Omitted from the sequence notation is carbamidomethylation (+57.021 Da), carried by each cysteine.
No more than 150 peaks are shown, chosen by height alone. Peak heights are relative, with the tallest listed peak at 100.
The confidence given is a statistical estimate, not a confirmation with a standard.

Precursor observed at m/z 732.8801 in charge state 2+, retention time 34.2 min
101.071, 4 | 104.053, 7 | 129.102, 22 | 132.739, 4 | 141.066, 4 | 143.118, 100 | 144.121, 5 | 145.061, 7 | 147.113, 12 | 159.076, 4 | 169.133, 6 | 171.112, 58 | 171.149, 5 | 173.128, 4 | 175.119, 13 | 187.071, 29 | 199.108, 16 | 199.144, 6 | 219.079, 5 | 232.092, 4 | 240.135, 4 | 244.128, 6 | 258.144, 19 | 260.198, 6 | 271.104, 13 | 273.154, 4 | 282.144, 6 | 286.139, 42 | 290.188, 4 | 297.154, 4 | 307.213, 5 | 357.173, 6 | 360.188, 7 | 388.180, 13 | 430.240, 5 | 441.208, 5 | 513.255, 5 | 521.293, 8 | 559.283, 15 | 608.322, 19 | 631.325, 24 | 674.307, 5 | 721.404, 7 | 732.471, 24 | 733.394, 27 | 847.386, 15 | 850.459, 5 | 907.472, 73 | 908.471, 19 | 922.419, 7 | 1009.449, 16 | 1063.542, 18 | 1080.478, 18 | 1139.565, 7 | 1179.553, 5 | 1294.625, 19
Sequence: AVSGSGVGELSSSSLK [almost certain, 99%]
Mods: none
Calculated monoisotopic mass: 1463.7468 Da
Error: -0.8 ppm
Explained intensity: 62%
Cleavages seen: 10 of 15
Observed mass: 1463.746 Da
Stretches of unproven order: A1-V2, G4-S5, G6-V7
Labelled peaks:
| m/z | ion |
|---|---|
| 147.113 | y1 |
| 260.198 | y2 |
| 521.293 | y5 |
| 608.322 | y6 |
| 721.404 | y7 |
| 850.459 | y8 |
| 907.472 | y9 |
| 1063.542 | y11 |
| 1294.625 | y14 |
| 171.112 | b2 |
| 258.144 | b3 |
| 129.102 | y1-H2O |
| 240.135 | b3-H2O |
| 297.154 | b4-H2O |
| 441.208 | b6-H2O |
| 143.118 | a2 |
| 145.061 | int(SG) |
| 159.076 | int(GE-CO) |
| 187.071 | int(GE) |
| 232.092 | int(SGS) |
| 244.128 | int(VSG) |
| 286.139 | int(VGE) |
| 144.121 | a2 iso1 |
| 908.471 | y9 iso1 |

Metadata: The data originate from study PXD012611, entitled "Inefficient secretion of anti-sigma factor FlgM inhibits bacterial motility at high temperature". Sample origin: Escherichia coli. The sample: run type: fraction series; material: cells; pool: peptides of all growth temperatures (37°C and 42°C); extract: high pH reversed-phase peptide fraction. Digested with trypsin. MS instrument: Q Exactive.